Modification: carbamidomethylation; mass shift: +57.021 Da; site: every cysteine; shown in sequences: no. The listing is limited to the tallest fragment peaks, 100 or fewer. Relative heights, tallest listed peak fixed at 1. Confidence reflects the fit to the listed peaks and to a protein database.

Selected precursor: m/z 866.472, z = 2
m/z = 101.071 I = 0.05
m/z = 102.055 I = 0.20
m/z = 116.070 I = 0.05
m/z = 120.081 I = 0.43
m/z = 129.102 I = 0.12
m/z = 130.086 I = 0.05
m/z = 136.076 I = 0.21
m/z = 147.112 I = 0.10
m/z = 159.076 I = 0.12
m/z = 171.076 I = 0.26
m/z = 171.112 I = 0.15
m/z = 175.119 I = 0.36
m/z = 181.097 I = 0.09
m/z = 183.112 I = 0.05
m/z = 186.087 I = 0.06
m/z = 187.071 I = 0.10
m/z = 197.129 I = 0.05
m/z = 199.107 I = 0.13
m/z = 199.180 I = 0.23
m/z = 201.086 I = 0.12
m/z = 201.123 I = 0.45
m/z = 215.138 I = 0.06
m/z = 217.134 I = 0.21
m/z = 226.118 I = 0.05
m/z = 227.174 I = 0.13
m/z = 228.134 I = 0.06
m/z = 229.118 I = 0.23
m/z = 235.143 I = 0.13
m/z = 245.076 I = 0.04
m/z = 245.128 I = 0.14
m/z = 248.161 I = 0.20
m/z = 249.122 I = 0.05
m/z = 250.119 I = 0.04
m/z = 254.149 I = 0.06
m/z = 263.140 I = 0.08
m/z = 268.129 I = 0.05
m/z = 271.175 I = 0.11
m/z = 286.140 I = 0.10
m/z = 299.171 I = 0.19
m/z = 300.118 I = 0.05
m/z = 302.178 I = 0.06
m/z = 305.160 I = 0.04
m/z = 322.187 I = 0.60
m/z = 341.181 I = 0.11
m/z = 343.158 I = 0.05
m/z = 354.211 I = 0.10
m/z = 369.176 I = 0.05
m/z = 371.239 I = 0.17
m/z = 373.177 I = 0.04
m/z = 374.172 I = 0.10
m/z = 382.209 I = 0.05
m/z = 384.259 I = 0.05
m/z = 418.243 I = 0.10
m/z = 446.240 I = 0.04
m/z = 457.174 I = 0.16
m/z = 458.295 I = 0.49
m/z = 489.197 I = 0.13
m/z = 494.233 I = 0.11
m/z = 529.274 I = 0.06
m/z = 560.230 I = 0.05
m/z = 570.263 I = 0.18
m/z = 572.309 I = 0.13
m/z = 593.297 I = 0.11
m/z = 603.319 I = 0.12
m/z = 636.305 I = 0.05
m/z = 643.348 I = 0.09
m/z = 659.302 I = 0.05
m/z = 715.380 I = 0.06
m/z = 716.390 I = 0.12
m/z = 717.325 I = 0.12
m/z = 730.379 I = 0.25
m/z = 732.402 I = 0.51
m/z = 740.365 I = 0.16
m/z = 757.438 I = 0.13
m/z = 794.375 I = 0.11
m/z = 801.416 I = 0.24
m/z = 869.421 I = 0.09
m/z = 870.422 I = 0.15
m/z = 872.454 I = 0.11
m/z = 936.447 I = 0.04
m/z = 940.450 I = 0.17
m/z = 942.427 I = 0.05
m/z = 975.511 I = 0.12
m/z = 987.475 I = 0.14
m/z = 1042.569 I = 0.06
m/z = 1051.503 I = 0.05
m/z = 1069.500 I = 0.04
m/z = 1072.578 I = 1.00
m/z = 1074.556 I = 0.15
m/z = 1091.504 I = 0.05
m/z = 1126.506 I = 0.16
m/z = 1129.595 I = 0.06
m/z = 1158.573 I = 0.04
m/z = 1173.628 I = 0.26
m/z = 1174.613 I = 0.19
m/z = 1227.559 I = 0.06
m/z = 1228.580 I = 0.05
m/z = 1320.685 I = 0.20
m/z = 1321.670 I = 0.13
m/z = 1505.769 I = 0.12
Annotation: imm. F = 120.081, imm. Y = 136.076, y1 = 175.119, int(GGA) = 186.087, a2 = 199.180, b2 = 227.174, int(LGG) = 228.134, int(GVP) = 254.149, int(TPS-18) = 268.129, int(TPS) = 286.140, int(LGGA) = 299.171, int(PSGV) = 341.181, int(TPSG) = 343.158, y3-17 = 354.211, y3 = 371.239, y6-17 = 715.380, y6 = 732.402, b8 = 757.438, y16-17^2+ = 801.416, y9 = 975.511, y10 = 1072.578, y11 = 1173.628, y12 = 1320.685, y15 = 1505.769
Best candidate: LLGGAFTPSGVPTYPVR - very strong, 99%
PTMs: none
Elemental formula: C81H126N20O22
Backbone bonds with an ion: 8 of 16
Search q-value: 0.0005
Measured neutral mass: 1730.929 Da

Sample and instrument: The sample was prepared from Phaeodactylum tricornutum. Sample conditions: strain: Pt1 CCMP2561; material: cells; time: 7 days. Proteolytic enzyme: trypsin. MS instrument: Q Exactive HF | fragmentation: HCD.